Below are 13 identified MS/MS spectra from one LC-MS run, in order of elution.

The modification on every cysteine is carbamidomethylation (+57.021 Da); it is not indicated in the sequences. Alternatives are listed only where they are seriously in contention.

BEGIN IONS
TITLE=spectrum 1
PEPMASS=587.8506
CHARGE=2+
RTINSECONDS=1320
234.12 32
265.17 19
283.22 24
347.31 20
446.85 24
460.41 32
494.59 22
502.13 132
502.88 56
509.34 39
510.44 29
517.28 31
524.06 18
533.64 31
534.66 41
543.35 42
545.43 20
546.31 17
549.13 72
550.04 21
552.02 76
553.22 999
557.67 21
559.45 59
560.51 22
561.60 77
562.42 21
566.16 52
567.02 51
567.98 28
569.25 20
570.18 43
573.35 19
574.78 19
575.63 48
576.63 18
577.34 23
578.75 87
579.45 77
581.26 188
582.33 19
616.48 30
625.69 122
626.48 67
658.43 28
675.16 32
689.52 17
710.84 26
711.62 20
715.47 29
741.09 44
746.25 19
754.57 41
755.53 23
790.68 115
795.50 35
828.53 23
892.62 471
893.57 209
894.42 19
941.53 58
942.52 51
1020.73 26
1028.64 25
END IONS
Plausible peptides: {"GPQPHVVLLSK": 0.99}
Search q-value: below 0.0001
Neutral mass: 1173.687 Da
Order taken from the database: G1-P2
Peak annotations: y2 (234.12) | b3 (283.22) | y3 (347.31) | y4 (460.41) | y9-H2O 2+ (502.13) | b5 (517.28) | prec-H2O 2+ (578.75) | b6 (616.48) | y6 (658.43) | b7 (715.47) | y7 (795.50) | b8 (828.53) | y8 (892.62) | y8 isotope (893.57) | b9 (941.53) | y9 (1020.73) | b10 (1028.64)

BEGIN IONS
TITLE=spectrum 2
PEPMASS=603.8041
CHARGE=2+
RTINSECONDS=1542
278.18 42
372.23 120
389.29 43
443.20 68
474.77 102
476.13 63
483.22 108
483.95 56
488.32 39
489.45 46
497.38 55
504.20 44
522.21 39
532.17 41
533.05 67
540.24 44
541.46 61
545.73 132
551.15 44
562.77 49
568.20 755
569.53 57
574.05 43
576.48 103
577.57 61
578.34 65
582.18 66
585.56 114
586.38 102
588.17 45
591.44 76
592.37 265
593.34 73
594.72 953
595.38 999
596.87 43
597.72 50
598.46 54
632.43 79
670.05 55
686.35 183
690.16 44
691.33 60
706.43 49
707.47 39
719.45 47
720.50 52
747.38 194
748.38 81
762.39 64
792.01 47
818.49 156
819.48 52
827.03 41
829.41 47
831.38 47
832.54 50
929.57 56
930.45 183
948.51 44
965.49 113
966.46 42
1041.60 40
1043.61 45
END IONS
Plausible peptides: {"QLFADDQLEK": 0.98}
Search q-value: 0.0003
Neutral mass: 1205.594 Da
Order taken from the database: Q1-L2, F3-A4, D6-K10
Peak annotations: b3-NH3 (372.23) | y8 2+ (483.22) | prec-H2O 2+ (594.72) | y5 (632.43) | y6 (747.38) | y6 isotope (748.38) | y7 or b7 (818.49) | y8-NH3 (948.51) | y8 (965.49) | y8 isotope (966.46) | b9-NH3 (1043.61)

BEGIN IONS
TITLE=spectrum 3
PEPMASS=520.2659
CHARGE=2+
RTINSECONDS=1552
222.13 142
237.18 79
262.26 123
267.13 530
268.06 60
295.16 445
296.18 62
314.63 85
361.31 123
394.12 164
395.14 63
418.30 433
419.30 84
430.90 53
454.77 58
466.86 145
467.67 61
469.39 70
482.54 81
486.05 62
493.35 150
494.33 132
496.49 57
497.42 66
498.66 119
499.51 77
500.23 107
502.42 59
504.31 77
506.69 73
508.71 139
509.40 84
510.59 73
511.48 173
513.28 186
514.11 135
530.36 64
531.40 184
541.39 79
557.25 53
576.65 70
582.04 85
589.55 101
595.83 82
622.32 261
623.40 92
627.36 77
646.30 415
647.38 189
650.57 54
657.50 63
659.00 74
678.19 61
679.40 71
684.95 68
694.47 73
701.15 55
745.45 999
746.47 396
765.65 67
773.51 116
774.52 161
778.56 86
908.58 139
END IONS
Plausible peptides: {"MYVDIGVSR": 0.99}
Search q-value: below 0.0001
Neutral mass: 1038.517 Da
Order taken from the database: S8-R9
Peak annotations: y2 (262.26) | a2 (267.13) | b2 (295.16) | y3 (361.31) | b3 (394.12) | y4 (418.30) | y4 isotope (419.30) | y8 2+ (454.77) | b4 (509.40) | prec-H2O 2+ (511.48) | y5-H2O (513.28) | y5 (531.40) | b5 (622.32) | b5 isotope (623.40) | y6 (646.30) | y6 isotope (647.38) | b6 (679.40) | y7 (745.45) | y7 isotope (746.47) | b7 (778.56) | y8 (908.58)

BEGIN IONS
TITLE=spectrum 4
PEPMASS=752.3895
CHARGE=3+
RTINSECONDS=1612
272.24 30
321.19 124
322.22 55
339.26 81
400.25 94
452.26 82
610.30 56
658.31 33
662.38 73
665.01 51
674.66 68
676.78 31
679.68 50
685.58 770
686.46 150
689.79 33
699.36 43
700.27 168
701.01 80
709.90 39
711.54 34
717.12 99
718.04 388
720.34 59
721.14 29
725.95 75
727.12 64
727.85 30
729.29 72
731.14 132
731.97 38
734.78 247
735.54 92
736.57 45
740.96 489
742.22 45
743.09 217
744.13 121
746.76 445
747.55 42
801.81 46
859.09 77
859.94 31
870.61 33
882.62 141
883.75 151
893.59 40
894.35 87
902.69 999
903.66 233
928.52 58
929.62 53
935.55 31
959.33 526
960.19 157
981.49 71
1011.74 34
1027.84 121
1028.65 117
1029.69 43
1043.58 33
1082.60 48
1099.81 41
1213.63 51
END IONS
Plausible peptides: {"SNHISNYINLAGTLNQDKPR": 0.99}
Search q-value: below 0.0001
Neutral mass: 2254.147 Da
Order taken from the database: S1-N2, N6-N9, A11-T13, L14-D17, P19-R20
Peak annotations: y2 (272.24) | b3-H2O (321.19) | b3 (339.26) | y3 (400.25) | b4 (452.26) | y18 3+ (685.58) | b14-H2O 2+ (740.96) | prec-H2O 3+ (746.76) | y15 2+ (859.09) | y7 (870.61) | y16 2+ (902.69) | b17 2+ (928.52) | y17 2+ (959.33) | y18 2+ (1027.84) | b9 (1043.58) | y10 (1099.81)

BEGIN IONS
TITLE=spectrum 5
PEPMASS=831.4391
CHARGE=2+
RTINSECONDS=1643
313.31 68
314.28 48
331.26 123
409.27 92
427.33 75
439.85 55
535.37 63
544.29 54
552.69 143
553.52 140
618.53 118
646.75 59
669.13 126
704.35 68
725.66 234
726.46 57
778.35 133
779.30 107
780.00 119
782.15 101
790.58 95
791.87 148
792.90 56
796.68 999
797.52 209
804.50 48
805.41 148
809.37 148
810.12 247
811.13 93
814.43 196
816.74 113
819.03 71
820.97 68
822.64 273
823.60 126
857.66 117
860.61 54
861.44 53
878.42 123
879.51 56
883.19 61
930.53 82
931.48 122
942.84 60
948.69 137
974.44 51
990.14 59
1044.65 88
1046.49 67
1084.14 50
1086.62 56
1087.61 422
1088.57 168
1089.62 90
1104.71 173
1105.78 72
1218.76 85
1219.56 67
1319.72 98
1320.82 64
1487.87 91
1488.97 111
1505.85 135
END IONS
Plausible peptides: {"VILTMPETMSVERR": 0.99}
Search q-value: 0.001
Neutral mass: 1660.864 Da
Order taken from the database: P6-E7, T8-E12
Peak annotations: y2-H2O (313.31) | y2 (331.26) | b4-H2O (409.27) | b4 (427.33) | y7 2+ (439.85) | y10 2+ (618.53) | y11 2+ (669.13) | y12 2+ (725.66) | y13 2+ (782.15) | prec-H2O 2+ (822.64) | y7-H2O (860.61) | y7 (878.42) | y7 isotope (879.51) | y9-NH3 (1087.61) | y9-NH3 isotope (1088.57) | y9 (1104.71) | y9 isotope (1105.78) | y11-NH3 (1319.72) | y11-NH3 isotope (1320.82) | b13 (1487.87)

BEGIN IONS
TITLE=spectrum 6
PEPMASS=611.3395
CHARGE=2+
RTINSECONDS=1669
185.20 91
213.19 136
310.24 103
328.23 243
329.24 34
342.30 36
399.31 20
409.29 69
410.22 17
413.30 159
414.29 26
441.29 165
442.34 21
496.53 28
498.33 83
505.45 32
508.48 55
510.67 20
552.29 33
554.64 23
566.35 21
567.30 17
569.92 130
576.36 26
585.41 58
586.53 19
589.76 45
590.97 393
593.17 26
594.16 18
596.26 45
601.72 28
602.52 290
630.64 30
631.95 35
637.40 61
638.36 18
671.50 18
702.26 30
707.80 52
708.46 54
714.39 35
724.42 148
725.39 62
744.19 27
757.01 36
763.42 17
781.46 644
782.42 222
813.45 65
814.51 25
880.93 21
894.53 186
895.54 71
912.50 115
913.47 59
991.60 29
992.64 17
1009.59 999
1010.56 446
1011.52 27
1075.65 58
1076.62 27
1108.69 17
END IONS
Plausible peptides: {"LVDLGSEVVYK": 0.99}
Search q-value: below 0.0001
Neutral mass: 1220.664 Da
Order taken from the database: L1-V2
Peak annotations: a2 (185.20) | b2 (213.19) | y2 or b3-H2O (310.24) | b3 (328.23) | y3 (409.29) | y3 isotope (410.22) | a4 (413.30) | b4 (441.29) | b4 isotope (442.34) | b5 (498.33) | y9 2+ (505.45) | y4 (508.48) | b6 (585.41) | b6 isotope (586.53) | prec-H2O 2+ (602.52) | y5 (637.40) | y5 isotope (638.36) | b7 (714.39) | y6 (724.42) | y6 isotope (725.39) | y7-H2O (763.42) | y7 (781.46) | y7 isotope (782.42) | b8 (813.45) | b8 isotope (814.51) | y8 (894.53) | y8 isotope (895.54) | b9 (912.50) | b9 isotope (913.47) | y9-H2O (991.60) | y9-H2O isotope (992.64) | y9 (1009.59) | y9 isotope (1010.56) | b10 (1075.65) | b10 isotope (1076.62)

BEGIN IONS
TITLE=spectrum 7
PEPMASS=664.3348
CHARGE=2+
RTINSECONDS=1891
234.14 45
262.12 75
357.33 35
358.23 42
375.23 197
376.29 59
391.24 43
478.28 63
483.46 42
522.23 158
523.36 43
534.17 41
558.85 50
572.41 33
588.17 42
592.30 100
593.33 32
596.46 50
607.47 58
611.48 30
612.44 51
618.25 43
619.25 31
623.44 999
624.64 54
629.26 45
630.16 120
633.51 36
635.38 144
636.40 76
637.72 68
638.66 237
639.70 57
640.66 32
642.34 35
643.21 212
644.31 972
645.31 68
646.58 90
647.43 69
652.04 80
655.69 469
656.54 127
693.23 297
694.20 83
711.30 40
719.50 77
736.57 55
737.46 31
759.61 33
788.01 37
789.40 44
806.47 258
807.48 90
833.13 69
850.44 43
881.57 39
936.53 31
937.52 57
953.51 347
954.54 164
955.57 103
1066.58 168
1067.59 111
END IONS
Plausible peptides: {"NFLFLTNSSER": 0.99}
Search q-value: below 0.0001
Neutral mass: 1326.655 Da
Order taken from the database: N1-F2, S9-R11
Peak annotations: a2 (234.14) | b2 (262.12) | b3-H2O (357.33) | b3-NH3 (358.23) | b3 (375.23) | b3 isotope (376.29) | y3 (391.24) | y4 (478.28) | b4 (522.23) | b4 isotope (523.36) | y5 (592.30) | y5 isotope (593.33) | b5 (635.38) | b5 isotope (636.40) | prec-H2O 2+ (655.69) | y6 (693.23) | y6 isotope (694.20) | b6-NH3 (719.50) | b6 (736.57) | b6 isotope (737.46) | y7-NH3 (789.40) | y7 (806.47) | y7 isotope (807.48) | b7 (850.44) | y8-NH3 (936.53) | b8 (937.52) | y8 (953.51) | y8 isotope (954.54) | y9 (1066.58) | y9 isotope (1067.59)

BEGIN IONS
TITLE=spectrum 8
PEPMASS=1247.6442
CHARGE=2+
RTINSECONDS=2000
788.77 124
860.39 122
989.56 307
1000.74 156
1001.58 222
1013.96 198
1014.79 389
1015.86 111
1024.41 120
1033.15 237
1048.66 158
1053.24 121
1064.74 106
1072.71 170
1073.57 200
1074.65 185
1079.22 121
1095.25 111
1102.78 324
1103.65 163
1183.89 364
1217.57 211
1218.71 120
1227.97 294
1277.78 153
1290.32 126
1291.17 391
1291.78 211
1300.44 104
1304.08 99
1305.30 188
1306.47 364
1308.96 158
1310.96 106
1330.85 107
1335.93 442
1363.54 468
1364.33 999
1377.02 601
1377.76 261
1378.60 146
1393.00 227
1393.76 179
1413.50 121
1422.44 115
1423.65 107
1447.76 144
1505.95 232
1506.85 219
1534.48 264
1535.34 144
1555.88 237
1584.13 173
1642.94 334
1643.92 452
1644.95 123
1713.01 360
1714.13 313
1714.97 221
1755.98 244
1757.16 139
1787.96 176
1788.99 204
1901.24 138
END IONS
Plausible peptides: {"GAPVEGEVIHIDNDEVILNIGYK": 0.99}
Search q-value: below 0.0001
Neutral mass: 2493.274 Da
Order taken from the database: G1-A2, P3-V8, N13-D14, E15-I17, N19-K23
Peak annotations: b10 (989.56) | y9 (1048.66) | b11 (1102.78) | b11 isotope (1103.65) | y21 2+ (1183.89) | b12 (1217.57) | b12 isotope (1218.71) | y11 (1277.78) | y12 (1393.00) | y13 (1505.95) | y13 isotope (1506.85) | y14 (1642.94) | y15 (1755.98) | y15 isotope (1757.16) | b17 (1787.96) | b17 isotope (1788.99) | b18 (1901.24)

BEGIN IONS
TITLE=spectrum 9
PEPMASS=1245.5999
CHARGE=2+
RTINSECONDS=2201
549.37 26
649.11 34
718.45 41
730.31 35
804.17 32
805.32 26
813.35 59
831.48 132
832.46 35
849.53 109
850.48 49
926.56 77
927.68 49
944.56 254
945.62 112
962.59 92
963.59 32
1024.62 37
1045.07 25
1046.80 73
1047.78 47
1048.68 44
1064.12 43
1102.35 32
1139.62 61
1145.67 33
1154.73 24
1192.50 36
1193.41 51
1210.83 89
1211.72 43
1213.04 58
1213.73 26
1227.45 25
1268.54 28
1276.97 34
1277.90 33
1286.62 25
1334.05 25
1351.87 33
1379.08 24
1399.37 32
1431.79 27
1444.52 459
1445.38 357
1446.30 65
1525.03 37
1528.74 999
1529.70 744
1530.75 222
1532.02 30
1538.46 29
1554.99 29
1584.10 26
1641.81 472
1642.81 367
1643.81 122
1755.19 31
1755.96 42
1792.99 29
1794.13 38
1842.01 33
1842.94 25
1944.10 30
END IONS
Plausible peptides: {"IGTFETSILPYEDCCTIFVPK": 0.90}
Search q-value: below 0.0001
Neutral mass: 2489.185 Da
Order taken from the database: I1-T6, S7-I8, C14-K21
Peak annotations: b7-H2O (718.45) | b8-H2O (831.48) | b8 (849.53) | b8 isotope (850.48) | b9-H2O (944.56) | b9-H2O isotope (945.62) | b9 (962.59) | b9 isotope (963.59) | y8 (1024.62) | y9 (1139.62) | y10 (1268.54) | b12 (1351.87) | y11 (1431.79) | y12 (1528.74) | y12 isotope (1529.70) | y13 (1641.81) | y13 isotope (1642.81) | y15 (1842.01) | y15 isotope (1842.94)

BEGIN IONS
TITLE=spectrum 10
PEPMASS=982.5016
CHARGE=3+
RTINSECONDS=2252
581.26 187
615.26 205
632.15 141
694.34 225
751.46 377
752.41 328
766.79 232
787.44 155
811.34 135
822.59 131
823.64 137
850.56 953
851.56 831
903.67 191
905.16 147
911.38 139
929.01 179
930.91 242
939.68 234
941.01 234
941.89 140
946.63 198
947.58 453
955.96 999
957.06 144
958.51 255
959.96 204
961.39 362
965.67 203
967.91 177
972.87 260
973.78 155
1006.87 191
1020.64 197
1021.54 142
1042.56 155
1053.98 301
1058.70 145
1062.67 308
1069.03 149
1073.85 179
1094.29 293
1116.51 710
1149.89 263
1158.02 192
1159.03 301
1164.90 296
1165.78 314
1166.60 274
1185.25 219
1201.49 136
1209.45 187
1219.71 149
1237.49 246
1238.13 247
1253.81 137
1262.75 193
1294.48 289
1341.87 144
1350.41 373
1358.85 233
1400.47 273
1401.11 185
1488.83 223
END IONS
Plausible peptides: {"TKELGTEAVINSTIGALMDDHGDLVAFK": 0.99}
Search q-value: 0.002
Neutral mass: 2944.483 Da
Order taken from the database: T1-K2, V9-I10, N11-I14, G15-M18, D20-D23, L24-F27
Peak annotations: b19 2+ (972.87) | b10 (1042.56) | y20 2+ (1058.70) | y21 2+ (1094.29) | y10 (1116.51) | y22 2+ (1159.03) | b23 2+ (1185.25) | y23 2+ (1209.45) | y24 2+ (1237.49) | y25 2+ (1294.48) | y26 2+ (1358.85) | b27 2+ (1400.47) | y14 (1488.83)

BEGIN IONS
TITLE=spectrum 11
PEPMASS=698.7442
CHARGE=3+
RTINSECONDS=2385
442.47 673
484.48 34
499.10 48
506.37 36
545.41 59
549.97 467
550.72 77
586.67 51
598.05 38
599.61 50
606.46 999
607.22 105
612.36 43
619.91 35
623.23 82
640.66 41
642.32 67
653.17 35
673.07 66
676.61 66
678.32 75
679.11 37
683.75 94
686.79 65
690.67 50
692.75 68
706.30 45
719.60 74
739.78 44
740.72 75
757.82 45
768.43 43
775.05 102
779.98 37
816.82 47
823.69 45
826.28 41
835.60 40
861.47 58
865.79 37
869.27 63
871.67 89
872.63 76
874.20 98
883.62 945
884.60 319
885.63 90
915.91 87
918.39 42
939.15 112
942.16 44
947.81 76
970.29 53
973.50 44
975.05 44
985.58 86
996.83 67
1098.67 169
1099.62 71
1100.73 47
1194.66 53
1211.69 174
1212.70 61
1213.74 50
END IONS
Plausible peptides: {"TVVSNLEGANLLPGIATILAK": 0.90}
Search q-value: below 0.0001
Neutral mass: 2093.211 Da
Order taken from the database: T1-V2, V3-E7, G8-A9, P13-G14, I15-A16, T17-K21
Peak annotations: y9 2+ (442.47) | y5 (545.41) | b11 2+ (549.97) | b12 2+ (606.46) | y14 2+ (676.61) | b14 2+ (683.75) | b9 (871.67) | y9 (883.62) | y9 isotope (884.60) | y19 2+ (947.81) | b10 (985.58) | y10 (996.83) | b11 (1098.67) | b11 isotope (1099.62) | b12 (1211.69) | b12 isotope (1212.70)

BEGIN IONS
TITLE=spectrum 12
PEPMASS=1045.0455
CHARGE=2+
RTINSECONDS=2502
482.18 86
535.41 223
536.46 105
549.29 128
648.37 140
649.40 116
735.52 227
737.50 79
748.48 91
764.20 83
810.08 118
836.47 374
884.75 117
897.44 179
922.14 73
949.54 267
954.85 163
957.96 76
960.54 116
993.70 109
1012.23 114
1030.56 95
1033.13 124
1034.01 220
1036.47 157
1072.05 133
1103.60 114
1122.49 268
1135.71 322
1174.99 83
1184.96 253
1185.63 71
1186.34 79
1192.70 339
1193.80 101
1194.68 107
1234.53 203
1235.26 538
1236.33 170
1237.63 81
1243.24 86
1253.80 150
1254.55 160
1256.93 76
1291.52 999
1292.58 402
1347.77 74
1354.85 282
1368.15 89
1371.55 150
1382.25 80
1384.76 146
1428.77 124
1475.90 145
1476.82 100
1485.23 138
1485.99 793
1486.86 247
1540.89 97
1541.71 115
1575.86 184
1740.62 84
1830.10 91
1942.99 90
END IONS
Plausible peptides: {"DQDGVVAIVGSVLTGESMAIK": 0.99}
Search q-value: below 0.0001
Neutral mass: 2088.076 Da
Order taken from the database: D1-V6, A7-V9, S11-V12, G15-E16, S17-A19
Peak annotations: y5 (549.29) | y7 (735.52) | y8 (836.47) | b9 (897.44) | y9 (949.54) | y11 (1135.71) | y12 (1192.70) | y12 isotope (1193.80) | b13 (1253.80) | b14 (1354.85) | y15 (1475.90) | y15 isotope (1476.82) | b16 (1540.89) | b16 isotope (1541.71) | b19 (1830.10) | b20 (1942.99)

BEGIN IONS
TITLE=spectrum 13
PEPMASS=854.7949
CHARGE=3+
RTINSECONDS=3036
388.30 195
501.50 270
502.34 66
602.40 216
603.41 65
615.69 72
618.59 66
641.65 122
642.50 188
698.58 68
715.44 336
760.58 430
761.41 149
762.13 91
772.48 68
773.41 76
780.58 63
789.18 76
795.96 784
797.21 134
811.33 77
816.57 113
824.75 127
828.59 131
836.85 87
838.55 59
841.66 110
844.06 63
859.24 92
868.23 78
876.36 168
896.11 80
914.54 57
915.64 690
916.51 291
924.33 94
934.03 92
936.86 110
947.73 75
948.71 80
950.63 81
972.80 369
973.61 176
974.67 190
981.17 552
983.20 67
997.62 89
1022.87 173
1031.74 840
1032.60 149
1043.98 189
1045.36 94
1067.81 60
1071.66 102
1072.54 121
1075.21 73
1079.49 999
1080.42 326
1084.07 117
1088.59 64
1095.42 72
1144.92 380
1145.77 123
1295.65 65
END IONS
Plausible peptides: {"FPELDAVLDAYADVAGSLITILQK": 0.90}
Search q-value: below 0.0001
Neutral mass: 2561.363 Da
Order taken from the database: F1-E3, L4-V7, L8-A10, Y11-V14, I19-T20, Q23-K24
Peak annotations: y3 (388.30) | y4 (501.50) | y4 isotope (502.34) | y5 or b5 (602.40) | y6-NH3 (698.58) | y6 (715.44) | b14 2+ (760.58) | b7 (772.48) | b15 2+ (795.96) | b16 2+ (824.75) | y7 (828.59) | b17-H2O 2+ (859.24) | b17 2+ (868.23) | y17 2+ (896.11) | y8 (915.64) | y8 isotope (916.51) | y9 (972.80) | y9 isotope (973.61) | y19 2+ or b19 2+ (981.17) | b20-H2O 2+ (1022.87) | b20 2+ (1031.74) | b10 (1071.66) | b21-H2O 2+ (1079.49) | y21 2+ (1095.42) | b22 2+ (1144.92)

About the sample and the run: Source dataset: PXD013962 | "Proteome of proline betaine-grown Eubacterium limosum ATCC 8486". Origin (species): Eubacterium limosum. Anaerobic cultures harvested at OD600 0.45; cryogrinding, RIPA and urea/thiourea lysis, TCA precipitation, trypsin digestion; 2D LC (high-pH C18, 8 fractions, then low-pH C18) on Orbitrap Fusion with CID/ETD ion-trap MS2. Experimental condition: strain: ATCC 8486; material: cells; medium: defined medium with 50 mM proline betaine; treatment: growth substrate proline betaine. Proteins were proteolysed with trypsin. The instrument used was Orbitrap Fusion. Low-resolution MS/MS; allow 0.5 m/z on fragment masses.